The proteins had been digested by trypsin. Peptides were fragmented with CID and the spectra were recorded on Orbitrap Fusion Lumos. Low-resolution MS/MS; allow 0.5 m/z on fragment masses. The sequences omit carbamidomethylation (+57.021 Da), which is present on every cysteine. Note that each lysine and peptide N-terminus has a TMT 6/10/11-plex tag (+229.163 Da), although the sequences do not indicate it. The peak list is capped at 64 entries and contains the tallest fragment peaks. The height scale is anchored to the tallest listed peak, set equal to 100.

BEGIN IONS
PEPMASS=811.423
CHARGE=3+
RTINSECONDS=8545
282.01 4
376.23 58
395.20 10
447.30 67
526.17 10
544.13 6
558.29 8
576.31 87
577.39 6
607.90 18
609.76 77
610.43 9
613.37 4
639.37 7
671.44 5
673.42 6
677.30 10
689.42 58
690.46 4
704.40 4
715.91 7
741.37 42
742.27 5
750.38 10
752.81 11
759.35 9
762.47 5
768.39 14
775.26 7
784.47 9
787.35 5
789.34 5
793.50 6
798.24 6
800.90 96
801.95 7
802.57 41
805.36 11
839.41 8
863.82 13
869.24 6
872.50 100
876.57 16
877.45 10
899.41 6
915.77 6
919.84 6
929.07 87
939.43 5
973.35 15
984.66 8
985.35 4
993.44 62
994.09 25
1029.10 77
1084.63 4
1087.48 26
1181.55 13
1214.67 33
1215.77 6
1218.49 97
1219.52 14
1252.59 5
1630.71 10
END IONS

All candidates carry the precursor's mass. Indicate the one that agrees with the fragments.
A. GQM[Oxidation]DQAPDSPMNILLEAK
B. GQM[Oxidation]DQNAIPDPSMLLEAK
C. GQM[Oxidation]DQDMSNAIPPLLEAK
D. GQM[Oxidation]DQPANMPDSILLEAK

D, that is, GQM[Oxidation]DQPANMPDSILLEAK. Matches among the b and y ions: 11 for A, 9 for B, 10 for C and 15 for D.

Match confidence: confident
Ions assigned: y1 +K 376.23, y2 +A 447.30, y3 +E 576.31, y4 +L 689.42, y5 +L 802.57, y9 1214.67, y9²⁺ 607.90, y10²⁺ +M 673.42, b4 677.30, b5 +Q 805.36, b7 +PA 973.35, b8 +N 1087.48, b9 +M 1218.49, b9²⁺ 609.76, b11²⁺ +PD 715.91, b12²⁺ +S 759.35, b13 +I 1630.71, b14²⁺ +L 872.50, b15²⁺ +L 929.07, b16²⁺ +E 993.44, b17²⁺ +A 1029.10, y3-H2O 558.29, y4-H2O 671.44, y5-H2O 784.47, b5-H2O 787.35, b12-H2O²⁺ 750.38, b15-H2O²⁺ 919.84, b14-H2O²⁺ or b14-NH3²⁺ 863.82, y3+i 577.39, y4+i 690.46, y9+i 1215.77, b9+i 1219.52